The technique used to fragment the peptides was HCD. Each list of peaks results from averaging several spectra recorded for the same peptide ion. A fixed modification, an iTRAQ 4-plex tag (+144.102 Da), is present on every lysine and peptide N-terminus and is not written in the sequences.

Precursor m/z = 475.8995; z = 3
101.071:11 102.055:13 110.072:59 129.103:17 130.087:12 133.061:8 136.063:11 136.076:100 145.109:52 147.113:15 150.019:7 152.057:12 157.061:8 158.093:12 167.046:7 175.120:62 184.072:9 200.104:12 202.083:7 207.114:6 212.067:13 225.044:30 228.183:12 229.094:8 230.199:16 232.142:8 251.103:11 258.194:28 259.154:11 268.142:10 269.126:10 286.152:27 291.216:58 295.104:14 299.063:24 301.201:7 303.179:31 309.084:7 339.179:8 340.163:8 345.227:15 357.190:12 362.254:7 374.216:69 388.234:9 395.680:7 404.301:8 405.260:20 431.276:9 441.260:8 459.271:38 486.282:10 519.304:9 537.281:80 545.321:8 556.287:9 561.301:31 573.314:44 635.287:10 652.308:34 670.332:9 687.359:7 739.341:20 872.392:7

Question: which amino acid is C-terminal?
R (arginine).

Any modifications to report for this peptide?
None to report.

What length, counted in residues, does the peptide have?
Residue count: 11.

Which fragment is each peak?
101.071 imm(Q), 136.076 imm(Y), 145.109 intact tag, 158.093 y1-NH3, 175.120 y1, 184.072 int SN-H2O, 200.104 int AQ, 202.083 int SN, 229.094 int NN, 230.199 a1, 258.194 b1, 286.152 y2-NH3, 303.179 y2, 345.227 b2, 357.190 y3-NH3, 374.216 y3, 431.276 a3, 441.260 b3-H2O, 459.271 b3, 537.281 y4, 545.321 a4, 556.287 b4-NH3, 573.314 b4, 635.287 y5-NH3, 652.308 y5, 670.332 b5-NH3, 687.359 b5, 739.341 y6, 872.392 b7-NH3

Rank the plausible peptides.
LSNNNSDYAQR, probability 99%